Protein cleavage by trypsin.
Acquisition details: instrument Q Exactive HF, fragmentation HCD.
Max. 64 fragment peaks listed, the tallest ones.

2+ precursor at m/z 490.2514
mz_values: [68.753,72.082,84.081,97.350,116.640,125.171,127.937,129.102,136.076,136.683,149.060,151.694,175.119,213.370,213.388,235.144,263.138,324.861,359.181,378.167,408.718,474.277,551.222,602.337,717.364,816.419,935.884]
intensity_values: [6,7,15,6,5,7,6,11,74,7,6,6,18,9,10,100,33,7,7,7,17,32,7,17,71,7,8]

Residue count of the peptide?
9 residues.

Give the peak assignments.
72.082 (immonium V), 84.081 (immonium K-NH3), 136.076 (immonium Y), 175.119 (y1), 235.144 (a2), 263.138 (b2), 359.181 (y7^2), 378.167 (b3), 408.718 (y8^2), 474.277 (y5), 602.337 (y6), 717.364 (y7), 816.419 (y8)

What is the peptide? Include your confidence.
YVDQGGGKR
Probability correct: 99%

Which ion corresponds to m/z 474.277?
m/z 474.277 is y5: the last 5 residues (GGGKR), charge 1+.

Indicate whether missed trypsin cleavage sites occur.
The count is 1, after K8.